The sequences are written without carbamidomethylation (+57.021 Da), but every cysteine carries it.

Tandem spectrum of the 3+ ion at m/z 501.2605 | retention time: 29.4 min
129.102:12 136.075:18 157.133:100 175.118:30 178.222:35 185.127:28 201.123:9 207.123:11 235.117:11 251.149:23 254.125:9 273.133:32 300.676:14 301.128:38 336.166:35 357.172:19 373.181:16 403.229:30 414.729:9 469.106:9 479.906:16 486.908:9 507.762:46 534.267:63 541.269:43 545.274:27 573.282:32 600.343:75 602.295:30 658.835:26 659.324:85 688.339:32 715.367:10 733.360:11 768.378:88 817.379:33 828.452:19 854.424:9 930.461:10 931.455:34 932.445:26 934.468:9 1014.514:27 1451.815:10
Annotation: 157.133 = a2 | 659.324 = y12^2+ | 600.343 = y5 | 507.762 = y9^2+ | 573.282 = y10^2+ | 175.118 = y1 | 185.127 = b2 | 1014.514 = y9 | 545.274 = b6 | 828.452 = y7 | 300.676 = y5^2+ | 715.367 = y6 | 414.729 = y7^2+
Potential peptides:
1. AIATMGELDPEKAR, 99%
Elemental formula: C63H108N18O22S; Calculated mass: 1500.7606 Da; Matched intensity: 40%; Observed mass: 1500.760 Da; Order not fixed by the main ion series: A1-I2, A3-T4, P10-A13
Probable second peptide in the scan: SERPAFELHYPHMVER, charge 4, m/z 500.25; its peaks: 373.181 = b3 | 403.229 = y3 | 534.267 = y4 | 541.269 = b5 | 688.339 = b6 | 768.378 = y6 | 817.379 = b7 | 930.461 = b8

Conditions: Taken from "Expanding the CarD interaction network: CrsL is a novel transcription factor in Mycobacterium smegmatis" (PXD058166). Species: Mycolicibacterium smegmatis. Sample details: material: cells; genotype: CarD-FLAG; treatment: anhydrotetracycline induction; dose: 1 ng/mL anhydrotetracycline; time: stationary phase (24 h); medium: Middlebrook 7H9 with 0.2% glycerol and 0.05% Tween 80; extract: anti-FLAG immunoprecipitation eluate. Digestion protease: trypsin. Spectra were acquired by HCD fragmentation; the instrument was Orbitrap Fusion Lumos.